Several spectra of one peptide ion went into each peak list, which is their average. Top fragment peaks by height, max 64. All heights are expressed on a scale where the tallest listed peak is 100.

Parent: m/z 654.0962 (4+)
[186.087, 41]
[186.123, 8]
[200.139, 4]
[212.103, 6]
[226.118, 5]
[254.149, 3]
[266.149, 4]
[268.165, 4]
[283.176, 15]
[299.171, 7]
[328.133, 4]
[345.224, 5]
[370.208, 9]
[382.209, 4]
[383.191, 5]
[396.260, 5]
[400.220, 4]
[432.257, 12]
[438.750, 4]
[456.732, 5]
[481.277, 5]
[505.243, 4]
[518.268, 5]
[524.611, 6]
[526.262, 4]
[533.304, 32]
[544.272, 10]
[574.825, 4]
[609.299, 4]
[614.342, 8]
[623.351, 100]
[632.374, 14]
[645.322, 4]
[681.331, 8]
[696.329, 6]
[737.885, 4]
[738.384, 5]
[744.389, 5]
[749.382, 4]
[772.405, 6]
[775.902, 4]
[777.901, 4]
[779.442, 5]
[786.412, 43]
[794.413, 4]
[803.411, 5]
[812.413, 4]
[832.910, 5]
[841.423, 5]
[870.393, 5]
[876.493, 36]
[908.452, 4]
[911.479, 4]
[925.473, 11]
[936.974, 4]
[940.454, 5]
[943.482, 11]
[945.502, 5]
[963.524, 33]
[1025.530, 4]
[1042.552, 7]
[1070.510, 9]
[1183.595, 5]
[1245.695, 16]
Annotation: 186.087 (b2); 212.103 (internal PN); 299.171 (b3); 345.224 (y3); 382.209 (b4-H2O); 383.191 (b4-NH3); 400.220 (b4); 432.257 (y4); 438.750 (y8 2+); 481.277 (b5-H2O); 518.268 (internal K(cm)SPF); 533.304 (y5); 632.374 (y6); 738.384 (y13 2+); 772.405 (y21 3+); 777.901 (y14-H2O 2+); 779.442 (y7); 876.493 (y8); 925.473 (b9-NH3); 936.974 (y17 2+); 963.524 (y9)
Matches:
1. ANITVNKNSVPNDPK(cm)SPFVTSGIR (confident)
Calculated monoisotopic mass: 2612.3558 Da | Share of listed intensity explained: 39% | Cleavages seen: 12 of 23 | Organism: Escherichia coli

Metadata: Sample species: Escherichia coli. Fragmentation | HCD.